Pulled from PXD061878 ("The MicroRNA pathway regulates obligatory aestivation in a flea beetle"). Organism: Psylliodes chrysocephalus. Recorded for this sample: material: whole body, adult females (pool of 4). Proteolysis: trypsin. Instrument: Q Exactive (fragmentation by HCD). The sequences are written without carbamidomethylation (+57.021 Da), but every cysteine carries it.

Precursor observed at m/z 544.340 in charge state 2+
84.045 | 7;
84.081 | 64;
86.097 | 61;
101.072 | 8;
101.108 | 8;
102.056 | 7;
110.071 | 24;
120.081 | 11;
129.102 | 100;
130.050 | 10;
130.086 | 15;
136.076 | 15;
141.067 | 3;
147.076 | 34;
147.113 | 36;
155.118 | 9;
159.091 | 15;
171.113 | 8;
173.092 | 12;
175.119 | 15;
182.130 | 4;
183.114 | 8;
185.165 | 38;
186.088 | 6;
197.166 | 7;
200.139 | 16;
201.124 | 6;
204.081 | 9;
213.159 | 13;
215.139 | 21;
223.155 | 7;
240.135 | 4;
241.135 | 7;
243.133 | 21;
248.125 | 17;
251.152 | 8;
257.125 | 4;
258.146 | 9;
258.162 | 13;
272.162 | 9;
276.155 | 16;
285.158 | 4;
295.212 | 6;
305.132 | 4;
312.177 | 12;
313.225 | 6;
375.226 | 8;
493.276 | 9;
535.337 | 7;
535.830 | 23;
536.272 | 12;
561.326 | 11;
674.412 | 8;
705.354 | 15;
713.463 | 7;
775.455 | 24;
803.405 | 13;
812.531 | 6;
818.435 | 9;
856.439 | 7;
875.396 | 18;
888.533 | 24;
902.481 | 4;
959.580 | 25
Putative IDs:
  KALTISVVEK | confident
Calculated mass: 1086.6649 Da
Protein match: Uncharacterized protein (PSYICH_LOCUS1639, A0A9P0CLT3)
Observed mass: 1086.665 Da
Order not fixed by the main ion series: S6-V7
Identified fragments: 147.113 (y1), 276.155 (y2), 375.226 (y3), 561.326 (y5), 674.412 (y6), 775.455 (y7), 888.533 (y8), 959.580 (y9), 200.139 (b2), 313.225 (b3), 713.463 (b7), 812.531 (b8), 129.102 (y1-H2O), 130.086 (y1-NH3), 258.146 (y2-H2O), 272.162 (y5-H2O^2), 182.130 (b2-H2O), 183.114 (b2-NH3), 295.212 (b3-H2O), 101.108 (a1), 535.337 (prec-H2O^2), 535.830 (prec-NH3^2), 84.045 (immonium E-H2O), 84.081 (immonium K-NH3), 86.097 (immonium L/I), 102.056 (immonium E)